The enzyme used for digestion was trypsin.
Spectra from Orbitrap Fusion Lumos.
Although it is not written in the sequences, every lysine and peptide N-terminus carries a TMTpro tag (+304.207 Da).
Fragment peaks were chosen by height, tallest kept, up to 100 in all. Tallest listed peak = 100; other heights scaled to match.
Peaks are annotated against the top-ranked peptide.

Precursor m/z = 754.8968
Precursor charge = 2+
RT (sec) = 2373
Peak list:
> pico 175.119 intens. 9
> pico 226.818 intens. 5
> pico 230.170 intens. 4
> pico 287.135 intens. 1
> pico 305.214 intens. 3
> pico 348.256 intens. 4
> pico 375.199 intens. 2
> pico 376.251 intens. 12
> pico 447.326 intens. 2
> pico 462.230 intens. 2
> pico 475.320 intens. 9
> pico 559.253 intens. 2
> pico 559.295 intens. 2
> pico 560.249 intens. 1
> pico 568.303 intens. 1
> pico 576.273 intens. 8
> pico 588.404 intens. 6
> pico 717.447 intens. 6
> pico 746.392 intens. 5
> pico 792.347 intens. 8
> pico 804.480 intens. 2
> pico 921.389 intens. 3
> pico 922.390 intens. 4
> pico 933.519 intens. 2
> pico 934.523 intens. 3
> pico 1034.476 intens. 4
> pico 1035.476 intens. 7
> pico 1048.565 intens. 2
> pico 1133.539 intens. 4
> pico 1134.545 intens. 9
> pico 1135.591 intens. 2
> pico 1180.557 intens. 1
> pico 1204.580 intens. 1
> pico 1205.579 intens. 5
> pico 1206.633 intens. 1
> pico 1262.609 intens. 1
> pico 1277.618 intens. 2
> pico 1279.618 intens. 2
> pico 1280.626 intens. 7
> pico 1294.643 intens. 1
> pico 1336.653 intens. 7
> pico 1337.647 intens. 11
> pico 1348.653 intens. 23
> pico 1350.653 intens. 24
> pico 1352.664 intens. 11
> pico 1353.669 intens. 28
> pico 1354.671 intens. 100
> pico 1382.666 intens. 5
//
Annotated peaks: 376.251 b1, 475.320 b2, 175.119 y1, 792.347 y7, 576.273 y5, 717.447 b4, 588.404 b3, 1034.476 y9, 348.256 a1, 1133.539 y10, 305.214 cleaved tag, 934.523 b6 13C, 921.389 y8, 933.519 b6, 462.230 y4, 447.326 a2, 804.480 b5, 375.199 y3, 287.135 y2-NH3
Rank 1: AVIESENSAER
Chance of being right: 99%
Calculated mass: 1507.7803 Da | Precursor error: -0.8 ppm | Matched intensity: 24% | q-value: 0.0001 | Residues whose order the peaks leave open: A9-E10